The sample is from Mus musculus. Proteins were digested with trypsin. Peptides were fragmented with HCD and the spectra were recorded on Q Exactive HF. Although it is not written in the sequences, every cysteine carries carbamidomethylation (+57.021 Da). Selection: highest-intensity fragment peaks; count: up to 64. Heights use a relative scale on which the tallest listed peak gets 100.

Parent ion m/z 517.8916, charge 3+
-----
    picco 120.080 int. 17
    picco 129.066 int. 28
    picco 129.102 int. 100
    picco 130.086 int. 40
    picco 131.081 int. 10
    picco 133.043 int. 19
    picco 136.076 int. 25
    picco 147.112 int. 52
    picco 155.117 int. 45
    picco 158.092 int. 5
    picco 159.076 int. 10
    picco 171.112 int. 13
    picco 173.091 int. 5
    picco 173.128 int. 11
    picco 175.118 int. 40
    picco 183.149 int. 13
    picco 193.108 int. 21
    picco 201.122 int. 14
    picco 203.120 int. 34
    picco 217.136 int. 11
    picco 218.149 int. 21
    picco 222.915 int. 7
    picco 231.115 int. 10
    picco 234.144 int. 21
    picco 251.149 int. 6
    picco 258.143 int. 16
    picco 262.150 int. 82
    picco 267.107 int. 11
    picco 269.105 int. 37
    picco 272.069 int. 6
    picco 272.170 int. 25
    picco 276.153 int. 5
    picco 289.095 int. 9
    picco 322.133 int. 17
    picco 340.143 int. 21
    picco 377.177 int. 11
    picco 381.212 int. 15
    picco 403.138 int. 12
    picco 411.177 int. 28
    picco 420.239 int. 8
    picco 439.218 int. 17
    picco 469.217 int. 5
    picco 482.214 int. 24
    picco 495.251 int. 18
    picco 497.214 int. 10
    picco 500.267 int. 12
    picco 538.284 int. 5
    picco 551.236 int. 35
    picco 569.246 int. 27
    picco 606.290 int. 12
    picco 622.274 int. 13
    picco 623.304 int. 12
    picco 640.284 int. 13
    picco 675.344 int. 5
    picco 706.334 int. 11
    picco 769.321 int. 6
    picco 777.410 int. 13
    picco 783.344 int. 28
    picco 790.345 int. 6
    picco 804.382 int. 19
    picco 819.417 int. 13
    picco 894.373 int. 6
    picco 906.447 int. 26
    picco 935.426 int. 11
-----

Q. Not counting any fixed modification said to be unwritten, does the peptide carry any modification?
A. No, nothing to report.

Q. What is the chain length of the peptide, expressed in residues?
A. The peptide is 14 residues long.

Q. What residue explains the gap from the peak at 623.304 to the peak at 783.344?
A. The gap equals 160.040 and corresponds to cysteine (C) with carbamidomethylation, which has a residue mass of 160.031.

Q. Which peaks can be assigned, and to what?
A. y1 at 147.112, y2 at 218.149, y3 at 381.212, y4 at 495.251, y5 at 623.304, y6 at 783.344, b2 at 269.105, b3 at 340.143, b4 at 411.177, b5 at 482.214, b6 at 569.246, b7 at 640.284, b8 at 769.321, y1-18 at 129.102, y1-17 at 130.086, y2-17 at 201.122, y5-17 at 606.290, y7-18 at 894.373, b3-18 at 322.133, b6-18 at 551.236, b7-18 at 622.274, internal-CQN at 403.138, immonium C(cam) at 133.043, immonium Y at 136.076

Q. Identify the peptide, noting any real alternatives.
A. {"HMAAASAECQNYAK": "confident"}

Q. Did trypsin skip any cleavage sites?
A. The peptide contains none.

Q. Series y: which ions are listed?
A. y1, y2, y3, y4, y5 and y6.

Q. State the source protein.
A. Ribosome-binding protein 1 (Rrbp1, Q99PL5), residues 1407 to 1420.

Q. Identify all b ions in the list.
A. b2, b3, b4, b5, b6, b7 and b8.